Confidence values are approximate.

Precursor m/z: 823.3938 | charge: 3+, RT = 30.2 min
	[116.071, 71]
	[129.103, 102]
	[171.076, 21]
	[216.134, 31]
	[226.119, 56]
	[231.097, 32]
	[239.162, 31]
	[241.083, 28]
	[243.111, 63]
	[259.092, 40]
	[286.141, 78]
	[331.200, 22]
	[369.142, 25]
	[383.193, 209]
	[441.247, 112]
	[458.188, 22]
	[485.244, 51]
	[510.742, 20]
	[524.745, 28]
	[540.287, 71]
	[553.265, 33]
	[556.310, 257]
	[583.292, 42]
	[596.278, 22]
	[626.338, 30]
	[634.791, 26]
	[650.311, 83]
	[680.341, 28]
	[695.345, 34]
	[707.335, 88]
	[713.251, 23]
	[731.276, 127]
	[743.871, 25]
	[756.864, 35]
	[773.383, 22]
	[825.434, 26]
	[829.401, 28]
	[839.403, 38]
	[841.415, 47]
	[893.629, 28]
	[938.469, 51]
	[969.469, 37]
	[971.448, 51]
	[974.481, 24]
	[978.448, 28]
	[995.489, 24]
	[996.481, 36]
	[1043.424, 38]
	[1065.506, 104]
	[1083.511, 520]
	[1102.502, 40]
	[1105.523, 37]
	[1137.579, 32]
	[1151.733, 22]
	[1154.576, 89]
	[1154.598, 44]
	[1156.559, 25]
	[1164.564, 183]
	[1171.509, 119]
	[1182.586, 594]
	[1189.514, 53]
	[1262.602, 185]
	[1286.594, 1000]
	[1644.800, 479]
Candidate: EEAGARVQQNVPSGTDTGDPQSKP (confidence 99%)
Theoretical neutral mass: 2467.1575 Da; Cleavages seen: 12 of 23; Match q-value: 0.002; Organism: Homo sapiens
Explained peaks:
y1: 116.071
int SK: 216.134
int PQ: 226.119
a2: 231.097
b2-H2O: 241.083
int QN: 243.111
b2: 259.092
y3: 331.200
b4-H2O: 369.142
y4-H2O: 441.247
b5: 458.188
b9²⁺: 485.244
y5: 556.310
b11-NH3²⁺: 583.292
b6-H2O: 596.278
y13-H2O²⁺: 634.791
b7-H2O: 695.345
y8: 829.401
b8: 841.415
b9: 969.469
b10-H2O: 1065.506
b10: 1083.511
y11: 1102.502
y22²⁺: 1105.523
b11-H2O: 1164.564
y12-H2O: 1171.509
b11: 1182.586
y12: 1189.514
b12-NH3: 1262.602
y13: 1286.594

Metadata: The sample derives from Homo sapiens. Recorded for this sample: material: blood plasma; extract: acetonitrile precipitation and HLB solid-phase extraction (peptides). Which protease was used? None; the peptides were measured undigested. The spectra were recorded on Q Exactive.